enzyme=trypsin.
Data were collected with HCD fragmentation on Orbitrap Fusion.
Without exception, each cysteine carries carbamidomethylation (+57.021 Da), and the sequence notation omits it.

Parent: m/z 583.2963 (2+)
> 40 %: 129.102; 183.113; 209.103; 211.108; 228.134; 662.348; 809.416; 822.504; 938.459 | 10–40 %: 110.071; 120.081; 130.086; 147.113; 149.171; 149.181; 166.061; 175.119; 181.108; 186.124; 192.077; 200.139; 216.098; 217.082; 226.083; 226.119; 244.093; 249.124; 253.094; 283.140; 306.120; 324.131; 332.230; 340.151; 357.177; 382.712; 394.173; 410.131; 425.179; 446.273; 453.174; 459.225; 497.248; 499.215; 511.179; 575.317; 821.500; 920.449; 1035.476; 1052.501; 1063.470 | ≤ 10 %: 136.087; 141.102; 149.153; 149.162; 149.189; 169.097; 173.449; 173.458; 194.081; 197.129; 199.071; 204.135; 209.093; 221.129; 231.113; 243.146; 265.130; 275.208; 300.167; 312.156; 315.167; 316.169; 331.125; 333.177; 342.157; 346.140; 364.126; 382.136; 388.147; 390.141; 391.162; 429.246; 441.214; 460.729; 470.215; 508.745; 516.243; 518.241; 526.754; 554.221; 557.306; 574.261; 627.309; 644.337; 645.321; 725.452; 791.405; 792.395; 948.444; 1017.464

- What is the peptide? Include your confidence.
  LNEFSENGKK (99%)

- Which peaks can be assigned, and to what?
  120.081,imm(F)
129.102,y1-H2O
130.086,y1-NH3
147.113,y1
186.124,int(GK)
199.071,int(SE-H2O)
200.139,a2
211.108,b2-NH3
216.098,int(NE-CO)
217.082,int(SE)
226.083,int(NE-H2O)
228.134,b2
244.093,int(NE)
275.208,y2
300.167,int(NGK)
331.125,int(SEN)
332.230,y3
340.151,b3-NH3
357.177,b3
388.147,int(SENG)
391.162,int(NEF)
429.246,y4-NH3
446.273,y4
460.729,y8-H2O++
518.241,y9-NH3++
526.754,y9++
557.306,y5-H2O
575.317,y5
644.337,y6-H2O
645.321,y6-NH3
662.348,y6
791.405,y7-H2O
792.395,y7-NH3
809.416,y7
920.449,y8-H2O
938.459,y8
1035.476,y9-NH3
1052.501,y9

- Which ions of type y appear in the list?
  y1, y2, y3, y4, y5, y6, y7, y8 and y9.